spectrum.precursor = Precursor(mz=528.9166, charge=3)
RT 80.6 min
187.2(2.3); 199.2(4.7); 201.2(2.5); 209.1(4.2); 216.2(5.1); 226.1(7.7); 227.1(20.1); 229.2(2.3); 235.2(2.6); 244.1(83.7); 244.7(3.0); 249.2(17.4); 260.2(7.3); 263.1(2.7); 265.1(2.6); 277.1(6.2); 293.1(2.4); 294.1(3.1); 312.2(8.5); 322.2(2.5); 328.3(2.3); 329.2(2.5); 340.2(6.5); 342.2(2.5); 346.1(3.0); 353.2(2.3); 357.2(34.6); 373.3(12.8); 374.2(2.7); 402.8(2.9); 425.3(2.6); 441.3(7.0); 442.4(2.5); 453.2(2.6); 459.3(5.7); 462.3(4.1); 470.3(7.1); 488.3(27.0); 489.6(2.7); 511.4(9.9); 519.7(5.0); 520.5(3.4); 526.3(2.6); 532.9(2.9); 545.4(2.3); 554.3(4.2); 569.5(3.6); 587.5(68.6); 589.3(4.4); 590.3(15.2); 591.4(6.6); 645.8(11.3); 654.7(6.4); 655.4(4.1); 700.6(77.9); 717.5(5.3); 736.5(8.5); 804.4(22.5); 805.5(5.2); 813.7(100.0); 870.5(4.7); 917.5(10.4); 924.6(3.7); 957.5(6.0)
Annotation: 312.2 y(2), 441.3 y(3), 717.5 y(5), 804.4 y(6), 402.8 y(6)^2, 917.5 y(7), 459.3 y(7)^2, 532.9 y(8)^2, 590.3 y(9)^2, 736.5 y(11)^2, 277.1 b(2), 645.8 y(10)-H2O^2, 249.2 a(2), 442.4 y(3)+i, 805.5 y(6)+i
Putative peptide: LYEN[+0.9840]FISEFEHR (0.95)
PTMs: deamidation on N4
Elemental formula: C73H101N17O23
Calculated mass: 1583.7256 Da
Error: +1.5 ppm
Explained intensity: 18%
Bonds covered: 9 of 11
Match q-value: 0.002
Taxon: Mus musculus
Neutral mass: 1583.728 Da

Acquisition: The sample is from Mus musculus. Experimental condition: material: oncogene-expressing (E1A, HRas G12V) mouse embryonic fibroblasts; genotype: Rnf144b knockdown (shRNA); medium: DMEM with 10% FBS. The protein sample was treated with trypsin for digestion. MS2 spectra: HCD, acquired on Orbitrap Eclipse. MS2 resolution: low (0.5 m/z tolerance).